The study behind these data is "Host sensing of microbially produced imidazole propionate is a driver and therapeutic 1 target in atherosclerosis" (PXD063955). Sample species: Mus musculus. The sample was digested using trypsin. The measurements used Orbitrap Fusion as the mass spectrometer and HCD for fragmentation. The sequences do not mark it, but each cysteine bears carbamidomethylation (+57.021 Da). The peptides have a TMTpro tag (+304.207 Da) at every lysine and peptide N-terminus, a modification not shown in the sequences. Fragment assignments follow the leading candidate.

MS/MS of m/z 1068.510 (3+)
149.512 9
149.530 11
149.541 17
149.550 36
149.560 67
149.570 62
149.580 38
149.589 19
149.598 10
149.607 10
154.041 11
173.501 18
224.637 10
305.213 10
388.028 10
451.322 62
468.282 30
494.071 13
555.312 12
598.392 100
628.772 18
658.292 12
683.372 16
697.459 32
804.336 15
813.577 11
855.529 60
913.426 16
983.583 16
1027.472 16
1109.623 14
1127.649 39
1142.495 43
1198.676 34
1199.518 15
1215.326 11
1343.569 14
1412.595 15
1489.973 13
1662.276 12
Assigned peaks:
cleaved tag: 305.21
y1: 451.32
b1: 468.28
b2: 555.31
y2: 598.39
b3: 683.37
y3: 697.46
y5: 855.53
b5: 913.43
y6: 983.58
b6: 1027.47
y8-H2O: 1109.62
y8: 1127.65
b7: 1142.50
y9: 1198.68
b8: 1199.52
b10: 1343.57
b11-H2O: 1412.60
Putative IDs:
1) YSQDDNDGGSSSSGASSVAGSQGTVFK, 99%
Monoisotopic mass: 3202.5148 Da
Explained intensity: 56%
Neutral mass: 3202.508 Da
Order not shown by the fragments: G9-S10, S11-V18, G20-S21, G23-T24